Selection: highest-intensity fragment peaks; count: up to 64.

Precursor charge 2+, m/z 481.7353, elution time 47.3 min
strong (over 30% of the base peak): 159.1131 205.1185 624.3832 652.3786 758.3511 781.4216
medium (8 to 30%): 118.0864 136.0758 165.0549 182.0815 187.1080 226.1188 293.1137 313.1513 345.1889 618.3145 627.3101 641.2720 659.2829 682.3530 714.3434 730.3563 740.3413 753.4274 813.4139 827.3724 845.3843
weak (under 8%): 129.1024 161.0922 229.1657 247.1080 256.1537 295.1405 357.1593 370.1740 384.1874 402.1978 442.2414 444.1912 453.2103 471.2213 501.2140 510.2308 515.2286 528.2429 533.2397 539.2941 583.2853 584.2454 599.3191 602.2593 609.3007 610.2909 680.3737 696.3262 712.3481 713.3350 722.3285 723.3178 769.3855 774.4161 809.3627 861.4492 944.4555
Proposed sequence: MPQSGTGVSV (99%)
Modified residues: none; Intensity explained: 44%; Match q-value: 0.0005; From protein: 26S proteasome non-ATPase regulatory subunit 14 (PSMD14, O00487); Location: 75-84; Protein's organism: Homo sapiens; Residues the ladder does not order: M1-Q3
Ion assignments:
y1 118.0864
y2-H2O 187.1080
y2 205.1185
internal-PQS-H2O 295.1405
internal-PQS 313.1513
b3 357.1593
internal-PQSG 370.1740
b4 444.1912
internal-PQSGT 471.2213
b5 501.2140
internal-PQSGTG 528.2429
b6-H2O 584.2454
b6 602.2593
b7-H2O 641.2720
b7 659.2829
a8 730.3563
b8-H2O 740.3413
b8 758.3511
y9-H2O 813.4139
b9-H2O 827.3724
b9 845.3843
Likely interfering peptide: TSRPPLEY, 2+, precursor 481.75. Ions: y1 182.0815, b3 345.1889, b4 442.2414, b5 539.2941, y5 618.3145, b6 652.3786, y6 774.4161, b7 781.4216, y7 861.4492

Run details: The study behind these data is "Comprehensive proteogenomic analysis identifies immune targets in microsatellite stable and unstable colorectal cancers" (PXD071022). The sample material stems from Homo sapiens. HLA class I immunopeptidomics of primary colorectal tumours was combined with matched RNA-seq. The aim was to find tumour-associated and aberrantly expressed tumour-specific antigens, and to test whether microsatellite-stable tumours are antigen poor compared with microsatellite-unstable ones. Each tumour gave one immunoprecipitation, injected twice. The sample: material: primary tumor tissue (colon); clinical group: colorectal adenocarcinoma; extract: HLA class I peptides (W6/32 immunoprecipitation). The peptides were not produced by a protease digestion step. Measured on Orbitrap Ascend.